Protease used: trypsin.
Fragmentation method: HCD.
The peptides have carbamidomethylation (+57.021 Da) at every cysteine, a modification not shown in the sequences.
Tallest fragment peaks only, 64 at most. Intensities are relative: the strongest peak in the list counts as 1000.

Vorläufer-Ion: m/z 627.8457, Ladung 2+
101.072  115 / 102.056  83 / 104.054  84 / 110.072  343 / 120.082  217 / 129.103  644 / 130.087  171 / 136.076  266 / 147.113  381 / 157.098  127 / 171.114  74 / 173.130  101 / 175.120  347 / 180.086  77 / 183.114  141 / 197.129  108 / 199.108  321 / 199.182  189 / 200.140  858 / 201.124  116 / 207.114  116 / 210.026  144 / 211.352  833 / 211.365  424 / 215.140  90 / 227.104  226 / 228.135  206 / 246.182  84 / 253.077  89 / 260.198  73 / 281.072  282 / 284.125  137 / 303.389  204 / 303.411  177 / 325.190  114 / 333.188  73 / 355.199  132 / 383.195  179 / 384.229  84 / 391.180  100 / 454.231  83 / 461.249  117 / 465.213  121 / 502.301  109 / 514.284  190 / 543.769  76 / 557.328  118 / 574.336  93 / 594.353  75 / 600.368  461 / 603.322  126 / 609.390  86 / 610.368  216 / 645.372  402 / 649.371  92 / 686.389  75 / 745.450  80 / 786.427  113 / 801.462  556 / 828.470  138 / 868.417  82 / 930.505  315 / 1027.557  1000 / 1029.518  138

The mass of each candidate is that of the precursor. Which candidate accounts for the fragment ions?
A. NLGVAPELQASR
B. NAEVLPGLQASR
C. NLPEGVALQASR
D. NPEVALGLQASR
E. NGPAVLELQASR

C, which is NLPEGVALQASR. Per candidate, the matched b and y ions number 8 for A, 4 for B, 12 for C, 4 for D and 4 for E.

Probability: 0.99
Fragment annotation:
1027.557 y10
200.140 a2
801.462 y8
645.372 y6
175.120 y1
930.505 y9
228.135 b2
514.284 y10++
383.195 internal PEGV
284.125 internal PEG
461.249 y4
101.072 imm Q
325.190 b3
574.336 y5
384.229 internal ALQA
454.231 b4
102.056 imm E
333.188 y3